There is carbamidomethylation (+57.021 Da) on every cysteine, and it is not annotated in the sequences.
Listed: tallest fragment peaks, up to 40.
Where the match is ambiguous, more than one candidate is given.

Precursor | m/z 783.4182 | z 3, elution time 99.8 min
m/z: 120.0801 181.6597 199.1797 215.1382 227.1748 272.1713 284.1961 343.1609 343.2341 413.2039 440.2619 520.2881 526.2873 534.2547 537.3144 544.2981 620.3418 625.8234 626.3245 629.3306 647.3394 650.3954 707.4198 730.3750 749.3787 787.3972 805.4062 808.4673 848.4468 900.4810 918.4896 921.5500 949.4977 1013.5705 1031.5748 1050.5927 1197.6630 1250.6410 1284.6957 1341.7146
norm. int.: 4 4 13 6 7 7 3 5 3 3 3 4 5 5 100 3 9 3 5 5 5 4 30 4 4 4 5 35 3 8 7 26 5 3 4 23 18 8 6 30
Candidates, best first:
1. EISTIIVPSGTPGFTVEPVYNK (confidence 0.90)
Calculated mass: 2347.2311 Da; Intensity explained: 14%; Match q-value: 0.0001; Protein: Possible acyl-CoA dehydrogenase FadE19 (MMGC) (fadE19, I6Y0W5); Position in protein: 194-215; Residues the ladder does not order: E1-I5, I6-T11, P12-F14, P18-K22
Peak identities:
* 620.3418 = y5
* 749.3787 = y6
* 848.4468 = y7
* 949.4977 = y8
* 1250.6410 = y11
* 625.8234 = y11++
* 544.2981 = b5
* 413.2039 = b4-H2O
* 526.2873 = b5-H2O
* 215.1382 = a2
* 120.0801 = immonium F
* 626.3245 = y11++ M+1

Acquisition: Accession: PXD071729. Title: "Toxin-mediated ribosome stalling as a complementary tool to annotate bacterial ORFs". The sample originates from Mycobacterium tuberculosis H37Rv. The digest was prepared with trypsin. Note that the instrument was Orbitrap Eclipse.